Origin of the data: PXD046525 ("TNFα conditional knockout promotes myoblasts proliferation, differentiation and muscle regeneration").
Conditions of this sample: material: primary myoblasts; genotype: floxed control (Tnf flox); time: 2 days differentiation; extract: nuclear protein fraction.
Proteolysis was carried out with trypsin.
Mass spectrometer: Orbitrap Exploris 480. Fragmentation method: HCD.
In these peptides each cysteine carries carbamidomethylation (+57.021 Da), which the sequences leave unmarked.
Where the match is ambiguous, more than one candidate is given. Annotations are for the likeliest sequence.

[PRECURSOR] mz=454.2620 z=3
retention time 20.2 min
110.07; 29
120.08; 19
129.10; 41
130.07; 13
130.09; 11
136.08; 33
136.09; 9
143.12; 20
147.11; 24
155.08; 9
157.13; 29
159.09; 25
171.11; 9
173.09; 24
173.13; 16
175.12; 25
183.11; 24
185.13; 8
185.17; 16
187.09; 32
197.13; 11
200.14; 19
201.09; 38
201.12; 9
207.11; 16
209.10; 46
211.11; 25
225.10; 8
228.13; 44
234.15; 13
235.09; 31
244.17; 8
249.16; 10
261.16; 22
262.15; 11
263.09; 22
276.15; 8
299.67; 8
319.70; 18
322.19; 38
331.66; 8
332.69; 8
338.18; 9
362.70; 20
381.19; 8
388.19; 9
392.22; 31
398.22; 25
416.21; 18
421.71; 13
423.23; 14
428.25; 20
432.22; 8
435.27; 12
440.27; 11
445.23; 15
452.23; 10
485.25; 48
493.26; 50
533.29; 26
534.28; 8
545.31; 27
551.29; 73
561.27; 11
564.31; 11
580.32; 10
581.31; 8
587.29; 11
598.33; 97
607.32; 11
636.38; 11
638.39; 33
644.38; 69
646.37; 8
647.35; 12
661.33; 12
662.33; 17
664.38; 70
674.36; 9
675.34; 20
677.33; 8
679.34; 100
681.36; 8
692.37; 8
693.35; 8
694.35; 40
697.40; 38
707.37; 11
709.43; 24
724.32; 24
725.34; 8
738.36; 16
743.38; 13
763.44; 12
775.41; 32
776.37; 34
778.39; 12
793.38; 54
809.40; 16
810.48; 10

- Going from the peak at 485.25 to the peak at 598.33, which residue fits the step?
  The gap amounts to 113.08; the matching residue is leucine or isoleucine (L/I) at residue mass 113.08.

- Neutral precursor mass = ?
  1359.764 Da = 3 × (m/z − 1.00728).

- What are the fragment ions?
  147.11 = y1 | 261.16 = y2 | 398.22 = y3 | 485.25 = y4 | 598.33 = y5 | 299.67 = y5²⁺ | 697.40 = y6 | 810.48 = y7 | 209.10 = b2 | 322.19 = b3 | 423.23 = b4 | 551.29 = b5 | 276.15 = b5²⁺ | 664.38 = b6 | 332.69 = b6²⁺ | 763.44 = b7 | 129.10 = y1-H2O | 130.09 = y1-NH3 | 580.32 = y5-H2O | 581.31 = y5-NH3 | 533.29 = b5-H2O | 646.37 = b6-H2O | 647.35 = b6-NH3 | 338.18 = internal LSH | 452.23 = internal LSHN | 110.07 = immonium H

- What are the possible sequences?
  * AHITQLVLSHNK [0.99]

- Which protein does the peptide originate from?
  Ras suppressor protein 1 (Rsu1, Q01730), residues 40 to 51.